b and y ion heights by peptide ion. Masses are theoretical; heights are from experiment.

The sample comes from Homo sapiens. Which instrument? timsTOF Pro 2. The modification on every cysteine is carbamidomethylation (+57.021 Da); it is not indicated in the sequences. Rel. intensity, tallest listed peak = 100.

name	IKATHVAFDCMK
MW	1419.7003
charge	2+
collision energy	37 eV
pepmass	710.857
278.153 | 100 y2 / 313.223 | 41 b3 / 414.271 | 37 b4 / 438.184 | 49 y3 / 551.330 | 97 b5 / 553.211 | 88 y4
650.398 | 9 b6 / 700.279 | 44 y5 / 721.436 | 44 b7 / 771.316 | 20 y6 / 870.385 | 60 y7 / 983.531 | 45 b9
1007.444 | 74 y8 / 1108.491 | 32 y9 / 1143.562 | 10 b10 / 1179.529 | 9 y10 / 1274.602 | 61 b11

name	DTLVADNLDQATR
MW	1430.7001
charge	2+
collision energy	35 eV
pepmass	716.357
217.082 | 34 b2 / 330.166 | 98 b3 / 429.234 | 47 b4 / 475.262 | 100 y4 / 500.271 | 40 b5 / 590.289 | 62 y5
615.298 | 41 b6 / 703.373 | 36 y6 / 817.416 | 19 y7 / 932.443 | 79 y8 / 1003.480 | 45 y9 / 1102.549 | 50 y10
1215.633 | 57 y11

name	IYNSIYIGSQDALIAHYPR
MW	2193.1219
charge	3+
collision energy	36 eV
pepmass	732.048
272.172 | 74 y2 / 277.155 | 57 b2 / 391.198 | 37 b3 / 435.235 | 48 y3 / 435.253 | 52 y7(2+) / 470.772 | 71 y8(2+)
478.230 | 90 b4 / 528.285 | 79 y9(2+) / 572.294 | 36 y4 / 591.314 | 73 b5 / 592.315 | 23 y10(2+) / 635.831 | 24 y11(2+)
643.331 | 23 y5 / 664.341 | 100 y12(2+) / 720.883 | 56 y13(2+) / 756.415 | 46 y6 / 802.415 | 82 y14(2+) / 858.957 | 10 y15(2+)
869.499 | 57 y7 / 902.473 | 45 y16(2+) / 940.536 | 41 y8 / 959.495 | 59 y17(2+) / 961.986 | 44 b17(2+) / 1041.026 | 86 y18(2+)
1055.563 | 33 y9 / 1183.622 | 21 y10 / 1270.654 | 12 y11 / 1327.675 | 31 y12 / 1440.759 | 20 y13

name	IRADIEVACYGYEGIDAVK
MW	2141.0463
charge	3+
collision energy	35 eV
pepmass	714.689
317.218 | 50 y3 / 399.229 | 24 b7(2+) / 432.245 | 62 y4 / 456.257 | 100 b4 / 514.763 | 68 b9(2+) / 545.329 | 25 y5
557.774 | 60 y10(2+) / 569.341 | 24 b5 / 602.351 | 94 y6 / 624.806 | 30 b11(2+) / 637.790 | 60 y11(2+) / 698.383 | 24 b6
731.393 | 58 y7 / 787.364 | 27 y14(2+) / 797.452 | 57 b7 / 868.489 | 72 b8 / 894.457 | 27 y8 / 951.478 | 42 y9
1028.519 | 86 b9 / 1114.542 | 52 y10 / 1191.583 | 76 b10 / 1248.604 | 48 b11 / 1274.572 | 28 y11 / 1345.609 | 60 y12

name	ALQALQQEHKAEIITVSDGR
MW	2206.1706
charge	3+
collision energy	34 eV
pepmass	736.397
185.128 | 35 b2 / 232.140 | 26 y2 / 313.187 | 30 b3 / 347.167 | 16 y3 / 384.224 | 32 b4 / 434.199 | 19 y4
495.267 | 15 y9(2+) / 497.308 | 42 b5 / 533.268 | 17 y5 / 574.315 | 27 b10(2+) / 594.833 | 40 y11(2+) / 609.833 | 29 b11(2+)
625.367 | 9 b6 / 634.315 | 100 y6 / 663.362 | 37 y12(2+) / 674.354 | 51 b12(2+) / 727.884 | 23 y13(2+) / 730.896 | 31 b13(2+)
747.400 | 34 y7 / 753.425 | 10 b7 / 787.438 | 25 b14(2+) / 791.913 | 37 y14(2+) / 837.962 | 32 b15(2+) / 855.942 | 17 y15(2+)
860.484 | 26 y8 / 882.468 | 15 b8 / 912.484 | 19 y16(2+) / 948.003 | 25 y17(2+) / 988.526 | 34 b18(2+) / 989.526 | 26 y9
1012.032 | 53 y18(2+) / 1060.563 | 21 y10 / 1218.659 | 5 b11 / 1325.717 | 19 y12 / 1347.702 | 4 b12 / 1582.818 | 11 y14

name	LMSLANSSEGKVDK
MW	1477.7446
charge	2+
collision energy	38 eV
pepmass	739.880
245.132 | 37 b2 / 332.164 | 31 b3 / 546.325 | 100 y5 / 675.367 | 98 y6 / 762.399 | 61 y7 / 849.431 | 69 y8
963.474 | 33 y9 / 1034.511 | 19 y10 / 1234.627 | 18 y12

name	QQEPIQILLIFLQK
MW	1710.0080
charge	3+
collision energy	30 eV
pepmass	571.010
275.171 | 55 y2 / 388.255 | 53 y3 / 483.220 | 100 b4 / 535.324 | 97 y4 / 596.304 | 17 b5 / 648.408 | 38 y5
724.362 | 64 b6 / 761.492 | 38 y6 / 837.446 | 62 b7 / 874.576 | 19 y7 / 987.660 | 78 y8

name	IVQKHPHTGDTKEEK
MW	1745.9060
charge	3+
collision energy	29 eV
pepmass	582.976
276.155 | 22 y2 / 405.198 | 16 y3 / 522.751 | 73 y9(2+) / 571.278 | 78 y10(2+) / 767.884 | 75 y13(2+) / 817.418 | 41 y14(2+)
907.437 | 16 y8 / 1044.496 | 100 y9 / 1141.548 | 16 y10